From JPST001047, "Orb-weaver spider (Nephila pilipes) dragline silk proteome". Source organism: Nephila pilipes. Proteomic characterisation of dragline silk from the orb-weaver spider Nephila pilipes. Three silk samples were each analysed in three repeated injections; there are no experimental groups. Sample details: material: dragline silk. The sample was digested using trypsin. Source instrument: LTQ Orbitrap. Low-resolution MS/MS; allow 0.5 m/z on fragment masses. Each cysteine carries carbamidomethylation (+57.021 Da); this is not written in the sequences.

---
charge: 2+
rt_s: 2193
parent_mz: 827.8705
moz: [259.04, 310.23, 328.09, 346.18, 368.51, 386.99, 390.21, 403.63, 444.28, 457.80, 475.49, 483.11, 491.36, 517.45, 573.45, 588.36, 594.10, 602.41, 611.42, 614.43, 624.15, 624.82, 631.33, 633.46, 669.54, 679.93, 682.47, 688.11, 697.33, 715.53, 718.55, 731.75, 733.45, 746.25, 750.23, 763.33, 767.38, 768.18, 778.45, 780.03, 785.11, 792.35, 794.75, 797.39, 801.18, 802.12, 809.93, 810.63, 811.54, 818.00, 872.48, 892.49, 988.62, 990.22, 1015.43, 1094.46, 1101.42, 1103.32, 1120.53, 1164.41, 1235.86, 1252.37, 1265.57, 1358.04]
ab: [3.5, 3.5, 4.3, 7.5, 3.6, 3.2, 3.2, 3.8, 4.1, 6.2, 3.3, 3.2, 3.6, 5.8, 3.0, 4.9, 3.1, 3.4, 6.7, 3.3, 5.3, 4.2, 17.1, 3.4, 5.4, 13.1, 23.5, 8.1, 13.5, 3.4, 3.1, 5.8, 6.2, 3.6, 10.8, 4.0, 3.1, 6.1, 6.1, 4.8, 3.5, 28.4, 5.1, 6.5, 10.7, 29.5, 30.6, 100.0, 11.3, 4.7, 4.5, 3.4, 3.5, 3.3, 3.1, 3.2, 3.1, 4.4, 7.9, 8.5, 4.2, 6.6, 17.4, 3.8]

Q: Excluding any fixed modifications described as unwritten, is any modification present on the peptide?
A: No, there is none to report.

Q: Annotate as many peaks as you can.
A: {"390.21": "b3", "491.36": "b4", "517.45": "y4", "631.33": "y5 or b6-18", "633.46": "y11^2", "697.33": "y12^2", "746.25": "b7-17", "763.33": "b7", "778.45": "y6", "892.49": "y7", "1120.53": "b10-18", "1164.41": "y10", "1265.57": "y11"}

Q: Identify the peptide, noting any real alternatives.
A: NFQTGTNNFNNNNR
Assignment confidence: near certain, 99%